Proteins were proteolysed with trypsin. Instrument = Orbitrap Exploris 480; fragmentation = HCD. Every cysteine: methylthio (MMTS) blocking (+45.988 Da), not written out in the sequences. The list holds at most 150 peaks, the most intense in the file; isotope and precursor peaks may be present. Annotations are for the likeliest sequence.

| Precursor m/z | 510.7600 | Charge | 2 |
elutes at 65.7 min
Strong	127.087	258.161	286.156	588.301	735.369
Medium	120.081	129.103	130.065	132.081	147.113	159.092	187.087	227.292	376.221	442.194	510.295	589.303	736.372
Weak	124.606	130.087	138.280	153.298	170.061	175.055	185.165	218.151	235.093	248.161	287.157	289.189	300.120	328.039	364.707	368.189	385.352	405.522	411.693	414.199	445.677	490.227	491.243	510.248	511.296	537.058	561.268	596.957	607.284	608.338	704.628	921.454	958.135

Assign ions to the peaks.
147.113 y1 +K, 218.151 y2 +A, 289.189 y3 +A, 376.221 y4 +S, 491.243 y5 +D, 588.301 y6 +P, 735.369 y7 +F, 368.189 y7 2+, 921.454 y8 +W, 286.156 b2 +VW, 129.103 y1-H2O, 130.087 y1-NH3, 258.161 a2, 300.120 internal-PDS, 442.194 internal-PDSAA, 120.081 F immonium, 159.092 W immonium, 287.157 b2 M+1, 589.303 y6 M+1, 736.372 y7 M+1

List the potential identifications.
1. VWFPDSAAK (prob. 99%)

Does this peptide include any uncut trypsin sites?
Count: 0.

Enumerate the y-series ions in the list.
y1, y2, y3, y4, y5, y6, y7 and y8.